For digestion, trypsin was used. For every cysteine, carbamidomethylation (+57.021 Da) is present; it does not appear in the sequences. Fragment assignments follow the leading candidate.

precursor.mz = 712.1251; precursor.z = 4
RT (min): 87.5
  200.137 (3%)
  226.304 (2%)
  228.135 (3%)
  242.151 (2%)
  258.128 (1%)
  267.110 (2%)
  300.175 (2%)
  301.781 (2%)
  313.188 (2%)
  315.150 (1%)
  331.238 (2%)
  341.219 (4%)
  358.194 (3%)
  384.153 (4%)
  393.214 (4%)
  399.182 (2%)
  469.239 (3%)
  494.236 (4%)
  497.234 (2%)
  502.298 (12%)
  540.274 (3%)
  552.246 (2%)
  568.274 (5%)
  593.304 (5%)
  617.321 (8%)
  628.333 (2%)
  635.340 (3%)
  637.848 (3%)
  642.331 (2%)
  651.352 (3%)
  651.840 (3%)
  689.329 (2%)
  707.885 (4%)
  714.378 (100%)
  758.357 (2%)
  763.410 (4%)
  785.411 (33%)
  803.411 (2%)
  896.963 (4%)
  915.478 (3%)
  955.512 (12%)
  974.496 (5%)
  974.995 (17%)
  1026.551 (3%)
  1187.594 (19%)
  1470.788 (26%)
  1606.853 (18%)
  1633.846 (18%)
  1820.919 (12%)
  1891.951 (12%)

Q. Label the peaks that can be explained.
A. 331.24 is y3, 502.30 is y5, 617.32 is y6, 714.38 is y7, 785.41 is y8, 393.21 is y8^2, 955.51 is y10, 1026.55 is y11, 228.14 is b2, 494.24 is b4, 593.30 is b5, 763.41 is b7, 1187.59 is b10, 1470.79 is b13, 1633.85 is b14, 974.50 is b17^2, 642.33 is b11-17^2, 200.14 is a2, 242.15 is internal-AGI, 267.11 is internal-EH, 313.19 is internal-AGIA, 384.15 is internal-PDGN, 497.23 is internal-PDGNL, 568.27 is internal-PDGNLA

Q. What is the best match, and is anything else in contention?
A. NIEHVAVWHTLLGYWAGIAPDGNLAK
Estimated confidence: 0.99

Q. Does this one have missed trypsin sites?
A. Zero missed sites.